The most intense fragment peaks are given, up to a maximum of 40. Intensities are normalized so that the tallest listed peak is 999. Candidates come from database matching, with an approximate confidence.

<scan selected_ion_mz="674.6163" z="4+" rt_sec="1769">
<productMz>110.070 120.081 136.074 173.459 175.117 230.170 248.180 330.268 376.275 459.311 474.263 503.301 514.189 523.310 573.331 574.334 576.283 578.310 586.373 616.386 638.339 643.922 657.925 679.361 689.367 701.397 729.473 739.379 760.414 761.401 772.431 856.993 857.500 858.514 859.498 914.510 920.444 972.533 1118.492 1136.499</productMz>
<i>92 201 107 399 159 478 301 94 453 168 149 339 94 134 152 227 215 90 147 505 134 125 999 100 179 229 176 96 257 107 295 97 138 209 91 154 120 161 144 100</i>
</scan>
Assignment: (+229.16)-SSVLLEVK(+229.16)PWDDETDM(+15.99)K(+229.16) (95%); (+229.16)-SSVLIDIK(+229.16)PWDDETDM(+15.99)K(+229.16) (5%)
Modified residues: a TMT 6/10/11-plex tag on the N-terminus, a TMT 6/10/11-plex tag on K8, oxidation on M16 and a TMT 6/10/11-plex tag on K17
Precursor error: -1.3 ppm
Intensity explained: 51%
Cleavages seen: 11 of 16
Fragment assignments for the first candidate: 230.170: tag ion | 376.275: y1 | 459.311: y2-CH4SO | 503.301: b3 | 514.189: int PWDD | 523.310: y2 | 586.373: int EVK(+229.16) | 616.386: b4 | 638.339: y3 | 657.925: b8²⁺ | 729.473: b5 | 739.379: y4 | 856.993: b11²⁺ | 857.500: b11²⁺ isotope | 858.514: b6 | 914.510: b12²⁺

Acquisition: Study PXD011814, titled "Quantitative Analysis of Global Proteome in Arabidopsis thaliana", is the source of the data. organism=Arabidopsis thaliana. Conditions of this sample: material: seedling. Proteolysis was carried out with trypsin. Fragmentation was carried out by HCD, with Q Exactive as the instrument.